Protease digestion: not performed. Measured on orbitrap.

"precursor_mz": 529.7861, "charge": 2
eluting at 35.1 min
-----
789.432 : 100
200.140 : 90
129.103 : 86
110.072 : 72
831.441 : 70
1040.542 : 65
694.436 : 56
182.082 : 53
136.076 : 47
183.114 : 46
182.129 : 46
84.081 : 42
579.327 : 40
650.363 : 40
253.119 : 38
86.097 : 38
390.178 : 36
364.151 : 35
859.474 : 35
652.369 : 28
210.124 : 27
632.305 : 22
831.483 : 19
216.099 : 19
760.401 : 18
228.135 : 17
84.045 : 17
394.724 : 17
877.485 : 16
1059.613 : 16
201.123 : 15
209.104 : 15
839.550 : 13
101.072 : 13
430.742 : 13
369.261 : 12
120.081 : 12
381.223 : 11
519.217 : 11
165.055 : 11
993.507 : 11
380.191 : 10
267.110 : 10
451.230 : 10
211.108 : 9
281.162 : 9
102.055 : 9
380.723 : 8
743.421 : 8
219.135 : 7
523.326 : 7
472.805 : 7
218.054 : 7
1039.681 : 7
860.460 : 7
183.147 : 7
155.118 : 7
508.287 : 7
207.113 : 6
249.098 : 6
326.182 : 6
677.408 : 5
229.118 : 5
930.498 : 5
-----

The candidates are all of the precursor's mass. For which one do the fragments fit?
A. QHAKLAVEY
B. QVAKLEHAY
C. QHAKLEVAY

B, i.e. QVAKLEHAY. Matched b and y ions per candidate: 3 for A, 10 for B and 4 for C.

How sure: secure
Assignments:
84.045  immonium E-18
84.081  immonium K-17
86.097  immonium L/I
101.072  a1
102.055  immonium E
110.072  immonium H
136.076  immonium Y
182.082  y1
200.140  a2
209.104  internal HA
210.124  b2-18
211.108  b2-17
228.135  b2
249.098  internal EH-18
253.119  y2
267.110  internal EH
281.162  b3-18
380.191  internal LEH
390.178  y3
394.724  b7-18^2
451.230  internal LEHA
508.287  internal KLEH
519.217  y4
523.326  b5-17
632.305  y5
652.369  b6-17
760.401  y6
789.432  b7-17
831.441  y7
859.474  b8-18
860.460  b8-17
877.485  b8
930.498  y8